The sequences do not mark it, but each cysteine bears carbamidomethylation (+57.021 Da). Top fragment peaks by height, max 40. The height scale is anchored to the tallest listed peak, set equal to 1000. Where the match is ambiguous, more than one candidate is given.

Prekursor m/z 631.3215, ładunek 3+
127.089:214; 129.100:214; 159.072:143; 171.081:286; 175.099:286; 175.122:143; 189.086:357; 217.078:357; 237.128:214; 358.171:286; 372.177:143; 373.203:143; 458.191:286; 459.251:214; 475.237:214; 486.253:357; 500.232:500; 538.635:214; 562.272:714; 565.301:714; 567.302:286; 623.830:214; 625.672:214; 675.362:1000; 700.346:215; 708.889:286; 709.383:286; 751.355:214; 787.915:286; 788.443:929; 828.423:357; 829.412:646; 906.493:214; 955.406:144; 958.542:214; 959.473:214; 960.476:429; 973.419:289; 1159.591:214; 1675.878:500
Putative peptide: SETGTGLSNSGIILSYHR
P(correct): 99%
Modifications: none | Calculated monoisotopic mass: 1890.9436 Da | Precursor error: -0.5 ppm | Explained intensity: 44% | Backbone bonds with an ion: 10 of 17 | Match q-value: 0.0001 | Protein: OTU domain-containing protein (CEY00_Acc31667, A0A2R6P5X4) | Taxon: Actinidia chinensis | Order not fixed by the main ion series: S1-E2, G4-T5, G6-L7, S8-S10, G11-I12, Y16-H17
Peak labels:
mz,ion
675.36,y5+
788.44,y6+
562.27,y4+
1675.88,y16+
189.09,a2+
217.08,b2+
973.42,b11-H2O+
458.19,b5-H2O+
708.89,y13++
787.92,y15++
475.24,y3+
623.83,y11++
958.54,y8+
175.12,y1+

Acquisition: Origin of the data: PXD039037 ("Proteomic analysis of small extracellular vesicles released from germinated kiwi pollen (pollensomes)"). organism=Actinidia chinensis. Experimental condition: material: extracellular vesicles from pollen; treatment: germinated pollen; medium: germination medium (10% sucrose, boric acid, calcium nitrate). The digest was prepared with trypsin. Instrument used: TripleTOF 6600.